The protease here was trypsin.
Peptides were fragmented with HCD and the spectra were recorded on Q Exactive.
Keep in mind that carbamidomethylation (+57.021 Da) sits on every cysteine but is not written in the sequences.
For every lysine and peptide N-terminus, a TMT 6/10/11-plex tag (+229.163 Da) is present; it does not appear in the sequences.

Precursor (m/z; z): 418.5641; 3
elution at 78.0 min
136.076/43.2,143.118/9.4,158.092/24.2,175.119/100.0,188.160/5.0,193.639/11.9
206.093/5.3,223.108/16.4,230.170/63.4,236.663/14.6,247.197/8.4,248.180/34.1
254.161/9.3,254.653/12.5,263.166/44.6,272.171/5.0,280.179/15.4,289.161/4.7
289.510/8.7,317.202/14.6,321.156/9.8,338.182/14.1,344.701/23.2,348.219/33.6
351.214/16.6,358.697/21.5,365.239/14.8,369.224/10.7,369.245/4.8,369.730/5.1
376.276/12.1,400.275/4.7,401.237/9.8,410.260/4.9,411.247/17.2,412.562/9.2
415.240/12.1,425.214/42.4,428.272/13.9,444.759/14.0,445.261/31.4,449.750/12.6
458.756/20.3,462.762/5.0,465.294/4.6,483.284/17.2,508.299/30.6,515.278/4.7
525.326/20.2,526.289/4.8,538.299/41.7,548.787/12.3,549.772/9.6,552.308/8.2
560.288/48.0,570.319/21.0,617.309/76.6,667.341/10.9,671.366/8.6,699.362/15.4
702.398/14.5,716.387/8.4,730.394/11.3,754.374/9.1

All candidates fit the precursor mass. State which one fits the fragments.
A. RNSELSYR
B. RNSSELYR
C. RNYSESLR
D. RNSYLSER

Select A (RNSELSYR).

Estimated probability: 99%
Fragment annotation:
175.119 y1
338.182 y2
425.214 y3
538.299 y4
667.341 y5
754.374 y6
193.639 b1^2+
716.387 b4
358.697 b4^2+
415.240 b5^2+
458.756 b6^2+
158.092 y1-NH3
321.156 y2-NH3
483.284 b2-NH3
570.319 b3-NH3
699.362 b4-NH3
449.750 b6-H2O^2+
412.562 precursor-H2O^3+
136.076 Y immonium
230.170 intact tag
Likely interfering peptide: SQDGLPPRR, charge 3, m/z 418.91; its peaks: y3 428.272, b2 445.261, y4 525.326, b3 560.288, b4 617.309, b5 730.394